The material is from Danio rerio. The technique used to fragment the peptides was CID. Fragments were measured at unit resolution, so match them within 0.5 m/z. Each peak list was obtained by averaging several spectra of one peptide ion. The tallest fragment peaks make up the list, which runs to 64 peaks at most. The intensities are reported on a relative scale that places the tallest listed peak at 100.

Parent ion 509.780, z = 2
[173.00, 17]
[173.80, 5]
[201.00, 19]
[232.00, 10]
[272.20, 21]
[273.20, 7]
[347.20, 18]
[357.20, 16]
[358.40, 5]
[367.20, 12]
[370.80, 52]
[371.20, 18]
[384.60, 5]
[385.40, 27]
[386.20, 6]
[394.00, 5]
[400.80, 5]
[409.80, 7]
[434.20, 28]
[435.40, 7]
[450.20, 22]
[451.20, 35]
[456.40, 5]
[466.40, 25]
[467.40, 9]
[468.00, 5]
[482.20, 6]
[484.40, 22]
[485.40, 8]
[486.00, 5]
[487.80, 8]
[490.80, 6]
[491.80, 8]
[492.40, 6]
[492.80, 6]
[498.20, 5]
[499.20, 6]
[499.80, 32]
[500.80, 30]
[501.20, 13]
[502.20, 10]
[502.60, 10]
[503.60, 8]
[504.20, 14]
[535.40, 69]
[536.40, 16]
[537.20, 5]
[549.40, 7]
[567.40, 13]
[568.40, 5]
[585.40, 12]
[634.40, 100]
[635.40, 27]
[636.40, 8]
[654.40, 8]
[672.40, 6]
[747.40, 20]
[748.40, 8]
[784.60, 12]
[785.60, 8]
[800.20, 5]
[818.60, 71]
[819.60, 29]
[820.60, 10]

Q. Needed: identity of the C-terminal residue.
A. R, arginine.

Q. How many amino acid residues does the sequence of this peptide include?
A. Peptide length = 10 residues.

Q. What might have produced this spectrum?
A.
#1 TVAIVTSDGR (confidence 0.99)

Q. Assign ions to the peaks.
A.
634.40  y6
818.60  y8
535.40  y5
819.60  y8 13C
434.20  y4
385.40  b4
635.40  y6 13C
466.40  b5-H2O
484.40  b5
272.20  b3
747.40  y7
201.00  b2
347.20  y3
173.00  a2
536.40  y5 13C
357.20  a4
567.40  b6-H2O
367.20  b4-H2O
585.40  b6
232.00  y2
467.40  b5-H2O 13C
485.40  b5 13C
748.40  y7 13C
654.40  b7-H2O
435.40  y4 13C
409.80  y8++
672.40  b7
386.20  b4 13C
456.40  a5
568.40  b6-H2O 13C

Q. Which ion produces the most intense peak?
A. Peak m/z 634.40 -> y6: the last 6 residues (VTSDGR), charge 1+.

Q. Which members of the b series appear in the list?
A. b2, b3, b4, b5, b6 and b7.

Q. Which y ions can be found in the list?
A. y2, y3, y4, y5, y6, y7 and y8.

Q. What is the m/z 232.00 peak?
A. The signal at m/z 232.00 corresponds to y2, namely the last 2 residues (GR), charge 1+.